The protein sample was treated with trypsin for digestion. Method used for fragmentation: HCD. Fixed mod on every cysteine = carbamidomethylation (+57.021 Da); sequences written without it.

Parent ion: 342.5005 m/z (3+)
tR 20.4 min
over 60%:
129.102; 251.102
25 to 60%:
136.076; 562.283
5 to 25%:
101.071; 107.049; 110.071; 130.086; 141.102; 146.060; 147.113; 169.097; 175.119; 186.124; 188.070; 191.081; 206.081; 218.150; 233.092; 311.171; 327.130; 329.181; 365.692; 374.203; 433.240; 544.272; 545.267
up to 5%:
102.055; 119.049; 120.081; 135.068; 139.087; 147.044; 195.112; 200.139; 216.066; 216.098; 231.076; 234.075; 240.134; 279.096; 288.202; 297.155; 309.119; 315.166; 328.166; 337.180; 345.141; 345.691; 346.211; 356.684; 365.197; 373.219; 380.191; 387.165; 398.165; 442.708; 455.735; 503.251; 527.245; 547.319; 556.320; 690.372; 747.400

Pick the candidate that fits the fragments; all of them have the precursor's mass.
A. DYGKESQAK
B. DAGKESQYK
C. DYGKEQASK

The answer is A.

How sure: 0.99
Peak assignments: {"y1-H2O": 129.10, "a2": 251.10, "y5": 562.28, "immonium Y": 136.08, "y7++": 374.20, "y1": 147.11, "y4": 433.24, "GK internal": 186.12, "y5-H2O": 544.27, "y1-NH3": 130.09, "y2": 218.15, "y3-NH3": 329.18, "ESQ-H2O internal": 327.13, "y7-NH3++": 365.69, "immonium Q": 101.07, "y7": 747.40, "y6++": 345.69, "GKE internal": 315.17, "y8++": 455.74, "y6-NH3++": 337.18, "GKE-H2O internal": 297.16, "SQ internal": 216.10, "ESQ internal": 345.14, "y2-H2O": 200.14, "immonium E": 102.06, "y7-H2O++": 365.20, "y3": 346.21, "b2": 279.10, "y6": 690.37}